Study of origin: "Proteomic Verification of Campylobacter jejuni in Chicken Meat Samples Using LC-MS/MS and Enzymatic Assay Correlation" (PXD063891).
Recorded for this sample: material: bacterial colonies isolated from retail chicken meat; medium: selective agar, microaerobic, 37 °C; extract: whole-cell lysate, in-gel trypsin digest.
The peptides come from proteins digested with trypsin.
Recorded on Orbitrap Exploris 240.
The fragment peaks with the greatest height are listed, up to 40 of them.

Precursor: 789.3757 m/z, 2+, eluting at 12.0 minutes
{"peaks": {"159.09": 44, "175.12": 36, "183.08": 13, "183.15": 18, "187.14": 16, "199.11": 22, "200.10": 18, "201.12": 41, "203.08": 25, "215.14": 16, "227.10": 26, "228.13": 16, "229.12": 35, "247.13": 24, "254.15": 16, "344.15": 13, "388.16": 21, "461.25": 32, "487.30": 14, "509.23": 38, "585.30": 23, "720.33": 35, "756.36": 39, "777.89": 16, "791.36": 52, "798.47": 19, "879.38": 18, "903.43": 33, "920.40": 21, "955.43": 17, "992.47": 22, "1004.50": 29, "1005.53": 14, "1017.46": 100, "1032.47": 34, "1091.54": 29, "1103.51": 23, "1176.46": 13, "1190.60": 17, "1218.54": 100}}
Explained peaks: 247.13 -> y2, 585.30 -> b5, 756.36 -> b7, 903.43 -> b8, 1032.47 -> b9, 1103.51 -> b10, 1218.54 -> b11, 229.12 -> y2-H2O, 344.15 -> int DLD
Best candidate: ARLEDGNFEADLDL
How sure: very high
Other contenders: none close
Bonds covered: 7 of 13
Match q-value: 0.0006